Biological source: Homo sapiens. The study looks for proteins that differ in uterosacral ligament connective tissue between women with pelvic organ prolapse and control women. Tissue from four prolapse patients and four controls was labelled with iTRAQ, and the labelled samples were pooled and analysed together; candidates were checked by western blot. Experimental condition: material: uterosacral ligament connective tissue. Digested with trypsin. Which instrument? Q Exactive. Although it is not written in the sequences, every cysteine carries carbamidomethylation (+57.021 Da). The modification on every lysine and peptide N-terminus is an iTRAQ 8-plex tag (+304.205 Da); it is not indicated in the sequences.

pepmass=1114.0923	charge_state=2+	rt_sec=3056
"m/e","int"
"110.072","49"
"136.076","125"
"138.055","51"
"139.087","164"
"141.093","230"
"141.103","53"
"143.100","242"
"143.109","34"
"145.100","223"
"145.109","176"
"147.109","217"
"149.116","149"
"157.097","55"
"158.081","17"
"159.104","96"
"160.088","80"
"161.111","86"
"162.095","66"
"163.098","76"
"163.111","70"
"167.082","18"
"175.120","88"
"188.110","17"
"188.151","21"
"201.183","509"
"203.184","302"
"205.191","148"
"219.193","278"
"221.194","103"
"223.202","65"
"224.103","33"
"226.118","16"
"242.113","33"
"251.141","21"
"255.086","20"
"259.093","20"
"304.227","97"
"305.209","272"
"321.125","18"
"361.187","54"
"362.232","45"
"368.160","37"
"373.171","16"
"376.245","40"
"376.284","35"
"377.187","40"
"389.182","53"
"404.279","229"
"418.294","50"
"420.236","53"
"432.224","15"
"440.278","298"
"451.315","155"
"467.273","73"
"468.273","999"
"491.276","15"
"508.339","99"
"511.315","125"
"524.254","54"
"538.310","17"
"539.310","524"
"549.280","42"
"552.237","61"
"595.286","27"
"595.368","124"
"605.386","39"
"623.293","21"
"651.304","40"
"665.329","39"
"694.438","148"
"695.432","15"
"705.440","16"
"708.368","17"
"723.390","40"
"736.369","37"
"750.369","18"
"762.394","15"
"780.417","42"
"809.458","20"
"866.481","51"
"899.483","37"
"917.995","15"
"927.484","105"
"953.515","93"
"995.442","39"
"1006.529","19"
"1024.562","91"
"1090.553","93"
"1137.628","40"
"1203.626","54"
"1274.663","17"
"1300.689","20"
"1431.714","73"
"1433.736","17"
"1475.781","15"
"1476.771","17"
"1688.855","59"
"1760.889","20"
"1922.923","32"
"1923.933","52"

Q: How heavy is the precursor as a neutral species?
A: The m/z less the proton mass (1.00728), all multiplied by 2, is 2226.170 Da.

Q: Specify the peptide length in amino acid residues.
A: Number of residues: 16.

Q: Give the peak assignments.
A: {"y1 +K": 451.32, "y2 +G": 508.34, "y3 +S": 595.37, "y4 +V": 694.44, "y5 +D": 809.46, "y6 +G": 866.48, "y7 +S": 953.52, "y8 +A": 1024.56, "y9 +I": 1137.63, "y10 +Y": 1300.69, "y14": 1688.86, "b1 +Y": 468.27, "b2 +A": 539.31, "b4 +PS": 723.39, "b5 +G": 780.42, "b6 +F": 927.48, "b7 +Y": 1090.55, "b8 +I": 1203.63, "b9 +A": 1274.66, "y8-H2O": 1006.53, "b5-H2O": 762.39, "a1": 440.28, "a2": 511.32, "a6": 899.48, "PSG-H2O internal": 224.10, "PSG internal": 242.11, "GFY internal": 368.16, "PSGF internal": 389.18, "PSGFYI internal": 665.33, "immonium Y": 136.08, "tag ion": 305.21}

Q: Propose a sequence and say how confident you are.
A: YAPSGFYIASGDVSGK (confidence 99%)